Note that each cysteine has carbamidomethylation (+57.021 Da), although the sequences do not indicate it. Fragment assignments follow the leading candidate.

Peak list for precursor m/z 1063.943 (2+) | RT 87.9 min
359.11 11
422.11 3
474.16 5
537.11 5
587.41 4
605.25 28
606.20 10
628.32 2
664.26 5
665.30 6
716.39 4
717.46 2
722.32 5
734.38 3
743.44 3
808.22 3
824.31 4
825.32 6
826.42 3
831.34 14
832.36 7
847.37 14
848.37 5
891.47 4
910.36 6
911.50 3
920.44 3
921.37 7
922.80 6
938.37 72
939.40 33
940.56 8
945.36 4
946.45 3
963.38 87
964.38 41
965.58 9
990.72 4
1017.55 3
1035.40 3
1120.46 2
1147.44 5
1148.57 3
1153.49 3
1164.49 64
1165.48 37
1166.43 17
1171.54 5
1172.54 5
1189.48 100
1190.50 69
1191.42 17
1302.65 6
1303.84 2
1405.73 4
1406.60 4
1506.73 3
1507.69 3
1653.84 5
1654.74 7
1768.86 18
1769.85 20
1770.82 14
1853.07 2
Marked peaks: y3 at 359.11, y4 at 474.16, y6 at 722.32, y9 at 963.38, y11 at 1189.48, y12 at 1302.65, b3 at 422.11, b4 at 537.11, b5 at 665.30, b6 at 825.32, b7 at 938.37, b8 at 1035.40, b9 at 1164.49, b13 at 1506.73, b14 at 1653.84, b15 at 1768.86, y9-18 at 945.36, y11-18 at 1171.54, y11-17 at 1172.54, b6-17 at 808.22, b7-18 at 920.44, b7-17 at 921.37, b8-18 at 1017.55, b9-17 at 1147.44, a7 at 910.36, b6 M+1 at 826.42, b7 M+1 at 939.40, y9 M+1 at 964.38, b9-17 M+1 at 1148.57, b9 M+1 at 1165.48, y11 M+1 at 1190.50, y12 M+1 at 1303.84, b13 M+1 at 1507.69, b15 M+1 at 1769.85
Rank 1: NCFDKCIPEPGSTFDPNE
Confidence: very high, 99%
Other contenders: n/a
Share of listed intensity explained: 75%
Backbone bonds with an ion: 11 of 17
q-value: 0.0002
Residues whose order the peaks leave open: N1-F3, P10-S12, P16-E18

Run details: Origin (species): Schizosaccharomyces pombe OY26. The sample: strain: oy26; material: whole cell lysate; extract: in-gel digest with GluC. Digestion enzyme: Glu-C. Acquired on LTQ Orbitrap Elite with CID. MS2 resolution: low (0.5 m/z tolerance).